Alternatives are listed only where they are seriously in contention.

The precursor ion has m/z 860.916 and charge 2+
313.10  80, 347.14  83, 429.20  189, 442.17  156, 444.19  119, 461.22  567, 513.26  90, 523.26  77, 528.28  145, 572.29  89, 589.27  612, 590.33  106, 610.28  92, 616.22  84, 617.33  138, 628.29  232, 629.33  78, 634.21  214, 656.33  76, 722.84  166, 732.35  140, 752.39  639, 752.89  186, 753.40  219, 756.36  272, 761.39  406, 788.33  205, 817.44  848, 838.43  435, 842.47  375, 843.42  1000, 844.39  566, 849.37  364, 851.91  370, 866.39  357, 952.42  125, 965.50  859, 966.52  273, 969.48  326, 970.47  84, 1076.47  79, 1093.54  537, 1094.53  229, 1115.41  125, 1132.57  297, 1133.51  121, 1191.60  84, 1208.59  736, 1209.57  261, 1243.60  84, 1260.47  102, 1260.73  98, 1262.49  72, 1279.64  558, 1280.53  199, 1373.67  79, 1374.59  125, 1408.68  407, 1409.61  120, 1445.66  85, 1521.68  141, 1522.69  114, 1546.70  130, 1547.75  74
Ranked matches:
#1 AQIEADQVNYQNATR (firm, 99%)
Modified residues: none | Formula: C71H113N23O27 | Calculated monoisotopic mass: 1719.8176 Da | Bonds covered: 13 of 14 | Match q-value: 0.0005 | Species: Acidithiobacillus caldus | Stretches of unproven order: A1-Q2
Annotated peaks: b3+ 313.10 | y3+ 347.14 | b4+ 442.17 | y4-NH3+ 444.19 | y4+ 461.22 | b5+ 513.26 | y5-NH3+ 572.29 | y5+ 589.27 | y5+ M+1 590.33 | b6-H2O+ 610.28 | b6+ 628.29 | b6+ M+1 629.33 | y6+ 752.39 | b7+ 756.36 | y13++ 761.39 | b8-NH3+ 838.43 | y7-NH3+ 849.37 | prec-H2O++ 851.91 | y7+ 866.39 | b9-NH3+ 952.42 | y8+ 965.50 | y8+ M+1 966.52 | b9+ 969.48 | b9+ M+1 970.47 | y9-NH3+ 1076.47 | y9+ 1093.54 | y9+ M+1 1094.53 | b10+ 1132.57 | b10+ M+1 1133.51 | y10-NH3+ 1191.60 | y10+ 1208.59 | y10+ M+1 1209.57 | b11-NH3+ 1243.60 | b11+ 1260.47 | y11-NH3+ 1262.49 | y11+ 1279.64 | y11+ M+1 1280.53 | b12+ 1374.59 | y12+ 1408.68 | y12+ M+1 1409.61 | b13+ 1445.66 | y13+ 1521.68 | y13+ M+1 1522.69 | b14+ 1546.70 | b14+ M+1 1547.75

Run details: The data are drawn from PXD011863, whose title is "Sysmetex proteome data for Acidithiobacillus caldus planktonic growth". Material from Acidithiobacillus caldus was analysed. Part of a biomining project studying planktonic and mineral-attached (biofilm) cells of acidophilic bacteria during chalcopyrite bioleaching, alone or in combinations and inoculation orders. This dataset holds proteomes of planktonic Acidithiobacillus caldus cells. Sample conditions: material: planktonic cells. Cleavage enzyme: trypsin. Measured on LTQ Orbitrap Elite. Fragment tolerance: 0.5 m/z.